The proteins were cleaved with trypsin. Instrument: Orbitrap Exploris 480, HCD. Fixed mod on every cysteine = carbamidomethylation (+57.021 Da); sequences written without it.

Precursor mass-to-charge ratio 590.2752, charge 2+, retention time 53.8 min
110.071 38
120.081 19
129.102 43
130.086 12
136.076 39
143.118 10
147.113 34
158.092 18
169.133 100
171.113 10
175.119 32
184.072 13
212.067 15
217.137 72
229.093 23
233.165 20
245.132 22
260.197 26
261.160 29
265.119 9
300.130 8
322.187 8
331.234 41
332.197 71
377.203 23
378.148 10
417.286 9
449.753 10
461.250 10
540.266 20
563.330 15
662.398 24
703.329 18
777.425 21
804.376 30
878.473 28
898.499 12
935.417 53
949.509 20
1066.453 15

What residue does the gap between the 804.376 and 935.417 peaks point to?
Gap of 131.041 observed, consistent with residue mass 131.040 for methionine (M).

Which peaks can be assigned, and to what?
147.113  y1
377.203  y3
540.266  y4
703.329  y5
804.376  y6
935.417  y7
1066.453  y8
245.132  b2
129.102  y1-H2O
130.086  y1-NH3
217.137  a2
136.076  imm Y

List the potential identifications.
LMMTYYTEK (99%)

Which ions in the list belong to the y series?
y1, y3, y4, y5, y6, y7 and y8.

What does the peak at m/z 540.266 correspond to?
You are looking at y4 at m/z 540.266, which corresponds to the last 4 residues (YTEK), charge 1+.

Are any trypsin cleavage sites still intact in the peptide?
No site was missed.